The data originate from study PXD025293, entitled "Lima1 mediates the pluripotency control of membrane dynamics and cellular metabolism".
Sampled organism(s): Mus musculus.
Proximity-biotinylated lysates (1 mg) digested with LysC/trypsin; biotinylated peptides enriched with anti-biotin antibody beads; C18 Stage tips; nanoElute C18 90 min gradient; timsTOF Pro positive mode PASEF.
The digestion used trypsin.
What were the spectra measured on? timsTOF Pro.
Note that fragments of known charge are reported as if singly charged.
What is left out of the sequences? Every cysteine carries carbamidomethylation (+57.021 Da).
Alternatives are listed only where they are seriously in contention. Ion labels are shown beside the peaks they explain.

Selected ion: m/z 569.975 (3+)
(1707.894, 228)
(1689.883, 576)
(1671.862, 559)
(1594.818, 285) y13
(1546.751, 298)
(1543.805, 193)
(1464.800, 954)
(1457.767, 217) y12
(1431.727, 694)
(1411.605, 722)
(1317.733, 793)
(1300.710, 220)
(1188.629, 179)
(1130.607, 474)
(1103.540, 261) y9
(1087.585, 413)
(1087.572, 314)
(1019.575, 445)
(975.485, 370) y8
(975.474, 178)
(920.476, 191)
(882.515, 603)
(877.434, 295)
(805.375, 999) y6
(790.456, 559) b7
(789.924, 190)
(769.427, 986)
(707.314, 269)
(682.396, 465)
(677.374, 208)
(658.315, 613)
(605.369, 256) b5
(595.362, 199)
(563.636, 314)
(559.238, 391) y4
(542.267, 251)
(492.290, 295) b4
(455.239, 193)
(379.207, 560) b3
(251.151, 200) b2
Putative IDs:
1) LHQILQGIVFCHSR, 98%
Modified residues: only the fixed ones; Elemental formula: C76H122N24O19S; Matched intensity: 27%